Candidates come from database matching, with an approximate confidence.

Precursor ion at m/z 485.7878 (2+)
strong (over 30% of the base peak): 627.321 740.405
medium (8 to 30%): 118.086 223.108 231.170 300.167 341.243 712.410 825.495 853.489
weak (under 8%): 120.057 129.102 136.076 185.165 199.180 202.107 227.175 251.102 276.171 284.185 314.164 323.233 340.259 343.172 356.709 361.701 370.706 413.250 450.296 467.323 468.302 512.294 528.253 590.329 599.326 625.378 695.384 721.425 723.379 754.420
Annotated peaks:
118.086: y1
199.180: int LL-CO
227.175: int LL
231.170: y2
314.164: b6²⁺
343.172: b3
361.701: b7-H2O²⁺
370.706: b7²⁺
528.253: b5
599.326: a6
627.321: b6
712.410: a7
723.379: b7-NH3
740.405: b7
825.495: a8
853.489: b8
Plausible peptides:
1) DARQGVLLV	confident, 99%
Modifications: none; Elemental formula: C42H75N13O13; Monoisotopic mass: 969.5607 Da; Protein: Solute carrier family 23 member 2 (SLC23A2, Q9UGH3); Position in protein: 350-358; Taxon: Homo sapiens; Observed mass: 969.561 Da; Order taken from the database: D1-R3, Q4-G5

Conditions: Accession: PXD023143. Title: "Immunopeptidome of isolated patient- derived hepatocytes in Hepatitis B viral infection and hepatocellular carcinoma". The analysed material came from Homo sapiens. The study maps HLA class I peptides presented by primary hepatocytes isolated from liver tissue of patients with HBV infection and/or hepatocellular carcinoma, to find HBV-derived and tumour-associated antigen peptides for immunotherapy. Hepatocytes from tumour-free and tumour tissues were isolated without perfusion, HLA-I complexes were immunoprecipitated, and the eluted peptides were identified by LC-MS/MS. Experimental condition: extract: HLA-I bound peptides (immunoprecipitation). Proteolytic digestion was not part of the sample preparation. Precursors were fragmented using HCD; instrument: Orbitrap Fusion Lumos.